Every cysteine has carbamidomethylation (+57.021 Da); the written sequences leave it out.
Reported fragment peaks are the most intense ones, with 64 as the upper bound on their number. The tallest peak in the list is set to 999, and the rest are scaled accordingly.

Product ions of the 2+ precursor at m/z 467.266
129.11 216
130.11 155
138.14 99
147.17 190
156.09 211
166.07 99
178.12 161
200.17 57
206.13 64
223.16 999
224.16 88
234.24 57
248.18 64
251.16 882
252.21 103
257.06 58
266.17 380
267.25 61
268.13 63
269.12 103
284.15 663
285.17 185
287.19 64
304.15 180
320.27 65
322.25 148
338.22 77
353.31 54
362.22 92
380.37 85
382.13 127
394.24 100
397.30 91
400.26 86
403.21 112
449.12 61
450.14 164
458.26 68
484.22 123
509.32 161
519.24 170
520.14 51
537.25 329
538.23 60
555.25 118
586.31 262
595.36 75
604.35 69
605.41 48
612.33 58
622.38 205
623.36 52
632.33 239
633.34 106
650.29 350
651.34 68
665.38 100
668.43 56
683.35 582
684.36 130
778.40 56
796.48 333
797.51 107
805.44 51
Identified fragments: 147.17 = y1 +K, 284.15 = y2 +H, 397.30 = y3 +L, 484.22 = y4 +S, 612.33 = y5 +Q, 683.35 = y6 +A, 796.48 = y7 +L, 251.16 = b2 +HL, 322.25 = b3 +A, 450.14 = b4 +Q, 537.25 = b5 +S, 269.12 = b5++, 650.29 = b6 +L, 394.24 = b7++ +H, 129.11 = y1-H2O, 266.17 = y2-H2O, 595.36 = y5-NH3, 665.38 = y6-H2O, 778.40 = y7-H2O, 304.15 = b3-H2O, 519.24 = b5-H2O, 632.33 = b6-H2O, 223.16 = a2, 622.38 = a6, 458.26 = prec-H2O++, 538.23 = b5 M+1, 651.34 = b6 M+1, 684.36 = y6 M+1, 797.51 = y7 M+1
Shortlist:
* HLAQSLHK, high
Chemical formula: C41H68N14O11; Theoretical neutral mass: 932.5192 Da; Bond coverage: 7 of 7; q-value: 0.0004; Source protein: Exportin-2 (CSE1L, P55060); Position in protein: 927-934; Taxon: Homo sapiens; Stretches of unproven order: none

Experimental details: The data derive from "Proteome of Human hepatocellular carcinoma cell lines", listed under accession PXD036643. The origin of the sample is Homo sapiens. Conditions of this sample: run type: fraction series; strain: HCCLM3; material: cultured cells; health: hepatocellular carcinoma; medium: DMEM with 10% fetal bovine serum; extract: whole-cell lysate tryptic peptides, high-pH reversed-phase fractionated; fraction: 5. Digested with trypsin. How were the spectra acquired? On Q Exactive HF, using HCD. Fragment m/z values are accurate only to about 0.5.